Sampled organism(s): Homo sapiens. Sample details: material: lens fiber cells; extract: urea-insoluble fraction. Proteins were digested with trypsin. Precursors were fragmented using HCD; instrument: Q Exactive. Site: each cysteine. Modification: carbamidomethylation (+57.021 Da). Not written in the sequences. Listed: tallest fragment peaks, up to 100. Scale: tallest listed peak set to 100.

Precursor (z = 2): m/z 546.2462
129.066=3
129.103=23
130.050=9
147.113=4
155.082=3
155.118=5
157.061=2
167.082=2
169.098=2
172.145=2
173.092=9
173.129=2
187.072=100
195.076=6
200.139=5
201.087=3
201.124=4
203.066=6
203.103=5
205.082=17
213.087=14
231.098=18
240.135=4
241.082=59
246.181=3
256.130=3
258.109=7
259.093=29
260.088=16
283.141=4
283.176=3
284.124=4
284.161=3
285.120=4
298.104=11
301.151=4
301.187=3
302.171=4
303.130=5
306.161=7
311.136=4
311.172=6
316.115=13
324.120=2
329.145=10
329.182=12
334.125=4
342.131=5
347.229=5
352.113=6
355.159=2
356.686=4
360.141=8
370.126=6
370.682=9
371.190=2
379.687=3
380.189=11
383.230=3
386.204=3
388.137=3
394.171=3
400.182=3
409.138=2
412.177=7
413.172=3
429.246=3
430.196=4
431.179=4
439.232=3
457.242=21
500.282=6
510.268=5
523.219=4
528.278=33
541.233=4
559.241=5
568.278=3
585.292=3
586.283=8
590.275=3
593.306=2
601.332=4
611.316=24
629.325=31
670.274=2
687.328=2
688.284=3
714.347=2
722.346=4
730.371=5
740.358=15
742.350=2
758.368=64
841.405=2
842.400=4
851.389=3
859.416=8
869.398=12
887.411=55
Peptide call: KAEGAATEEEG (99%)
Mods: none
Chemical formula: C43H70N12O21
Bond coverage: 8 of 10
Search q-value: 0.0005
Source protein: Brain acid soluble protein 1 (BASP1, P80723)
Measured neutral mass: 1090.478 Da
Termini: one end was not made by the enzyme
Residues whose order the peaks leave open: K1-A2, E10-G11
Peak identities:
* 129.066 = internal GA
* 155.082 = internal AT-18
* 172.145 = a2
* 173.092 = internal AT
* 187.072 = y2-18
* 200.139 = b2
* 201.087 = internal AE
* 203.103 = internal TE-28
* 205.082 = y2
* 213.087 = internal TE-18
* 231.098 = internal TE
* 241.082 = internal EE-18
* 256.130 = b6-17^2
* 258.109 = internal AEG
* 259.093 = internal EE
* 301.151 = internal GAAT
* 301.187 = a3
* 306.161 = b7-18^2
* 311.172 = b3-18
* 316.115 = y3-18
* 329.145 = internal AEGA
* 329.182 = b3
* 334.125 = y3
* 342.131 = internal TEE-18
* 360.141 = internal TEE
* 370.126 = internal EEE-18
* 370.682 = b8-18^2
* 379.687 = b8^2
* 386.204 = b4
* 388.137 = internal EEE
* 429.246 = a5
* 431.179 = internal ATEE
* 439.232 = b5-18
* 457.242 = b5
* 500.282 = a6
* 510.268 = b6-18
* 528.278 = b6
* 601.332 = a7
* 611.316 = b7-18
* 629.325 = b7
* 688.284 = y7-18
* 730.371 = a8
* 740.358 = b8-18
* 758.368 = b8
* 859.416 = a9
* 869.398 = b9-18
* 887.411 = b9